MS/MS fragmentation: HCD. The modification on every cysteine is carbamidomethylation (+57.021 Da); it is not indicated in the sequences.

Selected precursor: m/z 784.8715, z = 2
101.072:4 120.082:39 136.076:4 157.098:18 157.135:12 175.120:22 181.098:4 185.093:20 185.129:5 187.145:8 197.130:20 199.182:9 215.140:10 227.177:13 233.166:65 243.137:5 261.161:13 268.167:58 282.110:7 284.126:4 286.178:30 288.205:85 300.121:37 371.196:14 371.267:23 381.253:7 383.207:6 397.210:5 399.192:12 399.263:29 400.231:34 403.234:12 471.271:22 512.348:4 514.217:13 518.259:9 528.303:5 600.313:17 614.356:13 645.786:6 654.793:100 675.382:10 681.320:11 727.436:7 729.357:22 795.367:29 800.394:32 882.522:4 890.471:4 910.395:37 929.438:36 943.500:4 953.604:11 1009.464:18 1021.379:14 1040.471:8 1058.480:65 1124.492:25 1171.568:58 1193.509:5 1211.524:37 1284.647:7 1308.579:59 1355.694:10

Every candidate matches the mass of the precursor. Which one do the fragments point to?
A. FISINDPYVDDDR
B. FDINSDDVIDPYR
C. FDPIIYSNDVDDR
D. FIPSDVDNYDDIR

D - FIPSDVDNYDDIR.

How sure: confident, 99%
Ion assignments: 175.120: y1, 288.205: y2, 403.234: y3, 518.259: y4, 681.320: y5, 795.367: y6, 910.395: y7, 1009.464: y8, 1124.492: y9, 1211.524: y10, 1308.579: y11, 654.793: y11^2+, 261.161: b2, 1193.509: y10-18, 645.786: y11-18^2+, 233.166: a2, 157.098: int PS-28, 185.093: int PS, 282.110: int PSD-18, 300.121: int PSD, 399.192: int PSDV, 514.217: int PSDVD, 120.082: imm F, 136.076: imm Y
Likely co-fragmented peptide: LTAIIEEAEEAPGAR [z=2] - 215.140: b2, 286.178: b3, 399.263: b4, 400.231: y4, 471.271: y5, 512.348: b5, 600.313: y6, 729.357: y7, 800.394: y8, 929.438: y9, 1058.480: y10, 1171.568: y11, 1284.647: y12, 1355.694: y13